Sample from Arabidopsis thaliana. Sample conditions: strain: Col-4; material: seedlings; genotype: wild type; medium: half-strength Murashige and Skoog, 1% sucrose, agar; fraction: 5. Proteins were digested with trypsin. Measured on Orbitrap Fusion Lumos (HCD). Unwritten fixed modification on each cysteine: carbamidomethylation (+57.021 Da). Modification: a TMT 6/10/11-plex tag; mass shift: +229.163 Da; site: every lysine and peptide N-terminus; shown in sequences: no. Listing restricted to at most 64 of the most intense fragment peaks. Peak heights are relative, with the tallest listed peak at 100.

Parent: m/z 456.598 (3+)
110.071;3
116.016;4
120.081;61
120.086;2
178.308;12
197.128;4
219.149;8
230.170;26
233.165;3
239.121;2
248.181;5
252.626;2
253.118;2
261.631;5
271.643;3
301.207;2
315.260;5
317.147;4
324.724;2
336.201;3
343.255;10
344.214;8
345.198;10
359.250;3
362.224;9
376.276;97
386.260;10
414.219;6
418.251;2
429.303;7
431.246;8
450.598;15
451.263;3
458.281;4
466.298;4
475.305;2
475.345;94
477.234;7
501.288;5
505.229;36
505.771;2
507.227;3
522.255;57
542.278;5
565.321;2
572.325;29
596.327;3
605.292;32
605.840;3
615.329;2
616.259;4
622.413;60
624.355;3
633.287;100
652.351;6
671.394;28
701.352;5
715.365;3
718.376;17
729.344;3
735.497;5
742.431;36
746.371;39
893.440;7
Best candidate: DCQLFVK
Confidence in the match: 0.99
Modified residues: only the fixed ones; Molecular formula: C56[13C]8H104N12[15N]2O16S; Explained intensity: 65%; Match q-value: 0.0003; Order taken from the database: none
Fragment matches: 633.29 is b3; 376.28 is y1; 475.35 is y2; 120.08 is immonium F; 622.41 is y3; 746.37 is b4; 505.23 is b2; 605.29 is a3; 230.17 is tag ion; 718.38 is a4; 450.60 is prec-H2O(3+); 345.20 is b1; 477.23 is a2; 893.44 is b5; 735.50 is y4; 616.26 is b3-NH3; 729.34 is b4-NH3; 359.25 is y1-NH3